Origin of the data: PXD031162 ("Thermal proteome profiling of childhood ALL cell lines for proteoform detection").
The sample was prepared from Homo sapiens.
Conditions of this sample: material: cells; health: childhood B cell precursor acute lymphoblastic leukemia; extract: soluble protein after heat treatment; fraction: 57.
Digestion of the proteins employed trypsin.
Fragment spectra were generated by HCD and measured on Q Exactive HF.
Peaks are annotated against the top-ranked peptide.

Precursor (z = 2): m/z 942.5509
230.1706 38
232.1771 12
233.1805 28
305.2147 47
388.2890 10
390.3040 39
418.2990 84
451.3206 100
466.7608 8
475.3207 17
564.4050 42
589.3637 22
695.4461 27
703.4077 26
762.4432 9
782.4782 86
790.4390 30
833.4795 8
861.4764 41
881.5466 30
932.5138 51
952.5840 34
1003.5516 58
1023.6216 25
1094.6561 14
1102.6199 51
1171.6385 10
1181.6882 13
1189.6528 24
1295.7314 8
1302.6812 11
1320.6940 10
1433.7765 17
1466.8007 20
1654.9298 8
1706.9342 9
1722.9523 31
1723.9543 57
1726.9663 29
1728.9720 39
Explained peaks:
m/z 451.3206: y1+
m/z 564.4050: y2+
m/z 695.4461: y3+
m/z 782.4782: y4+
m/z 881.5466: y5+
m/z 952.5840: y6+
m/z 1023.6216: y7+
m/z 1094.6561: y8+
m/z 1181.6882: y9+
m/z 1295.7314: y10+
m/z 1466.8007: y12+
m/z 418.2990: b1+
m/z 475.3207: b2+
m/z 589.3637: b3+
m/z 703.4077: b4+
m/z 790.4390: b5+
m/z 861.4764: b6+
m/z 932.5138: b7+
m/z 1003.5516: b8+
m/z 1102.6199: b9+
m/z 1189.6528: b10+
m/z 1320.6940: b11+
m/z 1433.7765: b12+
m/z 1171.6385: b10-H2O+
m/z 1302.6812: b11-H2O+
m/z 390.3040: a1+
m/z 762.4432: a5+
m/z 833.4795: a6+
m/z 305.2147: tag ion
Peptide matches:
1. (+304.21)-IGNNSAAAVSMLK(+304.21) [very high, 99%]
Modified residues: a TMTpro tag on the N-terminus and a TMTpro tag on K13
Formula: C69[13C]14H144N18[15N]4O24S
Monoisotopic mass: 1883.0796 Da
Precursor error: +4.1 ppm
Intensity explained: 78%
Termini: one end was not made by the enzyme
Stretches of unproven order: none